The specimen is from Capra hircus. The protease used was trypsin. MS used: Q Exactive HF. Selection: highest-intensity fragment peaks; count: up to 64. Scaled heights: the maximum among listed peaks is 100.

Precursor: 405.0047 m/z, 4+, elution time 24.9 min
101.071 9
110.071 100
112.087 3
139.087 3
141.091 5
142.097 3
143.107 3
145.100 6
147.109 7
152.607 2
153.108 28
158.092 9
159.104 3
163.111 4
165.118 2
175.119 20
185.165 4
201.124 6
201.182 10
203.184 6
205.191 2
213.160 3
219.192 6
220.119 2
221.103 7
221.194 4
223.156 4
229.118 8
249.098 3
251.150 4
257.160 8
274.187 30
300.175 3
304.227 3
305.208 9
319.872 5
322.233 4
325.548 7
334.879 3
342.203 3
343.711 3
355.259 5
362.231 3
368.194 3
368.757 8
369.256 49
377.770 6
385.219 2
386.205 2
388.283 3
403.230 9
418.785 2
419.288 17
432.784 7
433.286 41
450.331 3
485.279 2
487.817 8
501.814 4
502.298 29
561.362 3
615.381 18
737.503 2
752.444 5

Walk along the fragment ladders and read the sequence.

From precursor m/z 405.0047 and charge 4+, the neutral mass comes to 1615.990 Da.

y ions read from the C-terminal end; the starting point is water plus a proton (19.018):
y1 175.119: +156.101 = R
y2 274.187: +99.068 = V
y3 403.230: +129.043 = E
y4 502.298: +99.068 = V
y5 615.381: +113.083 = L/I
y6 752.444: +137.063 = H
Delta mass, final y ion to intact peptide (MH+): 864.55 = possibly K(+304.21) + Q, after taking off the terminal +304.21 (order not shown)

Reading, N- to C-terminus: [864.55 Da]HLVEVR (unresolved stretches are given as masses). Read L as L or I.

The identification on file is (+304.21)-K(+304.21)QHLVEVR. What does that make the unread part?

864.55 Da is (+304.21)-K(+304.21)Q, whose residues add up to 864.564.
Peptide mass: 1615.998 Da (calculated).

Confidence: secure, 99%
Peak annotations:
101.07,imm. Q
110.07,imm. H
112.09,imm. R-NH3
158.09,y1-NH3
175.12,y1
185.17,internal-LV-CO
201.12,internal-VE-CO
213.16,internal-LV
223.16,internal-HL-CO
229.12,internal-VE
251.15,internal-HL
257.16,y2-NH3
274.19,y2
334.88,b3+++
342.20,internal-LVE
369.26,b1++
385.22,y3-H2O
386.21,y3-NH3
403.23,y3
433.29,b2++
485.28,y4-NH3
501.81,b3++
502.30,y4
615.38,y5
737.50,b1
752.44,y6